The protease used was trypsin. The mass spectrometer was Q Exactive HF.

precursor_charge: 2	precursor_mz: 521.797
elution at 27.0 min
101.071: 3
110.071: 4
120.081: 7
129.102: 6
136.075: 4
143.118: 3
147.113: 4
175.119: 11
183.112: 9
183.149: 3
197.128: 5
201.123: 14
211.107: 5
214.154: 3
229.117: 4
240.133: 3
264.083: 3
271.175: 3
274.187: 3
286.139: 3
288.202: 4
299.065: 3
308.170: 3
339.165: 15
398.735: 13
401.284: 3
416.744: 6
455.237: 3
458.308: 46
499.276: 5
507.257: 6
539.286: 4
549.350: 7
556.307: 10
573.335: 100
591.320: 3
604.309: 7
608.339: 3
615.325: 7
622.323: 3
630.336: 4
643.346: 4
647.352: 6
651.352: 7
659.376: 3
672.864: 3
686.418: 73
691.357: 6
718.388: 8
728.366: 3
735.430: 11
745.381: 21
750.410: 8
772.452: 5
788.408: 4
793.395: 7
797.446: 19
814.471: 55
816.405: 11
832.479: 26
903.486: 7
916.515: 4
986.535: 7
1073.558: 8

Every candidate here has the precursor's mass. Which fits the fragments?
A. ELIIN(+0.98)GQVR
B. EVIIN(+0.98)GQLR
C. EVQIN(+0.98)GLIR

C
Matched b and y ions by option: 2 for A, 4 for B and 8 for C.

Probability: 99%
Ion assignments:
m/z 101.071: immonium Q
m/z 175.119: y1
m/z 201.123: a2
m/z 211.107: b2-H2O
m/z 229.117: b2
m/z 271.175: y2-NH3
m/z 286.139: int(IN(+0.98)G)
m/z 288.202: y2
m/z 339.165: b3-H2O
m/z 401.284: y3
m/z 458.308: y4
m/z 556.307: y5-NH3
m/z 573.335: y5
m/z 686.418: y6
m/z 797.446: y7-NH3
m/z 814.471: y7